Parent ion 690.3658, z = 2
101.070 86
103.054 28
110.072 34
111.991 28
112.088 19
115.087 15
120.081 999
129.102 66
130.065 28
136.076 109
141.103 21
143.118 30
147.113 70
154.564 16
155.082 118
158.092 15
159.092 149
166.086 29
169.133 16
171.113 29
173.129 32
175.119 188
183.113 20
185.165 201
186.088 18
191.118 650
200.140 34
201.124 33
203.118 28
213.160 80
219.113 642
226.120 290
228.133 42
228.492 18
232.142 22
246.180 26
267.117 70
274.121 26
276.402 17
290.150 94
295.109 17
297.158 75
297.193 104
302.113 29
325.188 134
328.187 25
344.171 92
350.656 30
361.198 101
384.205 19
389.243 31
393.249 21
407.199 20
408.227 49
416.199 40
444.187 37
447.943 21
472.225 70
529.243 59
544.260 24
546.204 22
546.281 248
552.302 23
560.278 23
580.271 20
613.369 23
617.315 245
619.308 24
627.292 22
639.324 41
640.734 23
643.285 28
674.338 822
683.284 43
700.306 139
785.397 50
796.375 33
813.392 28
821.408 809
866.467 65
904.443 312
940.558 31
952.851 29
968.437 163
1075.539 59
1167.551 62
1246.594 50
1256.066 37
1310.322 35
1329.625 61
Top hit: VLDWNISYIEK
Conf.: 90%
Other candidates: -
Modified residues: none | Elemental formula: C65H98N14O19 | Backbone bonds with an ion: 7 of 10 | From protein: bis(5'-nucleosyl)-tetraphosphatase (symmetrical) (TPE_1824, S6A0Q2) | Position in protein: 178-188 | Neutral mass: 1378.717 Da
Peaks accounted for:
  129.102 y1-H2O
  136.076 imm. Y
  147.113 y1
  159.092 imm. W
  185.165 a2
  213.160 b2
  328.187 b3
  389.243 y3
  552.302 y4
  639.324 y5
  866.467 y7
  1167.551 y9

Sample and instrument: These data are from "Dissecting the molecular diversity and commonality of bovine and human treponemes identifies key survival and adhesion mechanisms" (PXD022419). The sample: organism: Treponema pedis; material: cell pellet. The proteins underwent trypsin digestion. Acquisition instrument: Q Exactive.